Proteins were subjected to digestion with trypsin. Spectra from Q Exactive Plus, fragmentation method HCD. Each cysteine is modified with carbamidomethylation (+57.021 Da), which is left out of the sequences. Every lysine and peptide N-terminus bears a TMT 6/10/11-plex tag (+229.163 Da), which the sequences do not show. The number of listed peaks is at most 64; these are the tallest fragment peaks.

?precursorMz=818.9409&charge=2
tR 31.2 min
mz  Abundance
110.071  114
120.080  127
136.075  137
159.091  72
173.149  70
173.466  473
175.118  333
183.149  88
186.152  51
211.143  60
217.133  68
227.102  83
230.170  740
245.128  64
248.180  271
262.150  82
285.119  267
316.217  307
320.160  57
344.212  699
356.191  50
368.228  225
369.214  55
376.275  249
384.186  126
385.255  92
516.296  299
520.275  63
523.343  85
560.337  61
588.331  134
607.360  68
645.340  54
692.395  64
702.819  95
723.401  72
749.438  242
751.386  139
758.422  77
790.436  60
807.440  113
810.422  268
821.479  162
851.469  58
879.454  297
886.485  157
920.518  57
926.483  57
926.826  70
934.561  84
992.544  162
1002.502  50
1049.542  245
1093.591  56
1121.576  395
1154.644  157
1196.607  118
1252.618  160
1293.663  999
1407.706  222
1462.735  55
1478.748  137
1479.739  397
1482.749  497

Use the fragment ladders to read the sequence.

The precursor m/z of 818.9409 at charge 2+ translates to a neutral mass of 1635.867 Da.

y ions in order from the C-terminus, measured from water plus a proton (19.018):
y1 175.118: +156.100 = R
y3 385.255: +210.137 = tentatively L/I + P, order unknown
y4 516.296: +131.041 = M
y5 645.340: +129.044 = E
y6 758.422: +113.082 = L/I
y7 886.485: +128.063 = Q
y8 1049.542: +163.057 = Y
y9 1196.607: +147.065 = F
y10 1293.663: +97.056 = P
Taking the last y ion from MH+ leaves 343.21 = N with the terminal +229.16

b ions, from the N-terminus, starting at a proton (1.007):
b1 344.212: +343.205 = N with the terminal +229.16
b3 588.331: +244.119 = tentatively F + P, or L/I + M, order unknown
b4 751.386: +163.055 = Y
b5 879.454: +128.068 = Q
b6 992.544: +113.090 = L/I
b7 1121.576: +129.032 = E
b8 1252.618: +131.042 = M
MH+ less water exceeds the last b ion by 366.25, corresponding to a gap, left open

Together the steps give NPFYQLEM(210.137 Da)R, with each open stretch written as its mass. Read L as L or I.

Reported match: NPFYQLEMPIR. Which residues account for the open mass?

PI weighs 210.137, for the gap of 210.137.
The peptide's calculated mass is 1635.865 Da.

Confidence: 0.99
Fragment annotation: y1+ (175.118), y3+ (385.255), y4+ (516.296), y5+ (645.340), y6+ (758.422), y7+ (886.485), y8+ (1049.542), y9+ (1196.607), y10+ (1293.663), b1+ (344.212), b3+ (588.331), b4+ (751.386), b5+ (879.454), b6+ (992.544), b7+ (1121.576), b8+ (1252.618), y3-NH3+ (368.228), a1+ (316.217), a3+ (560.337), a4+ (723.401), a7+ (1093.591), p-NH3++ (810.422), int PI-CO (183.149), int PI (211.143), int PF-CO (217.133), int PF (245.128), Imm-F (120.080), Imm-Y (136.075), cleaved tag (230.170)